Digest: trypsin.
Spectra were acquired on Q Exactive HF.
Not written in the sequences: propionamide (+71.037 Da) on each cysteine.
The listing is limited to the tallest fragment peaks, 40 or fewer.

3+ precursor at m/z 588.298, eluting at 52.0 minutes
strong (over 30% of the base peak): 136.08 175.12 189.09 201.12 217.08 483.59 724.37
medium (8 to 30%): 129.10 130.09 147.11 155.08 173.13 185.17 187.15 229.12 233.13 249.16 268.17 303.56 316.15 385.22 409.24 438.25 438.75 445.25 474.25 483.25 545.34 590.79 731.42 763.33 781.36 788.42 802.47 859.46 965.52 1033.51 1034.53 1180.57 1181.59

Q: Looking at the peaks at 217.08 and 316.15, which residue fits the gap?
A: A difference of 99.07 is observed; it matches valine (V), residue mass 99.07.

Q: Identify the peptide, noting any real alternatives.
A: SEVPGIFCAGADLKER (firm)

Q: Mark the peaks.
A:
| m/z | ion |
|---|---|
| 175.12 | y1 |
| 545.34 | y4 |
| 788.42 | y7 |
| 859.46 | y8 |
| 1033.51 | y9 |
| 1180.57 | y10 |
| 590.79 | y10^2 |
| 724.37 | y13^2 |
| 483.25 | y13^3 |
| 217.08 | b2 |
| 316.15 | b3 |
| 189.09 | a2 |
| 268.17 | int(PGI) |
| 483.59 | y13^3 M+1 |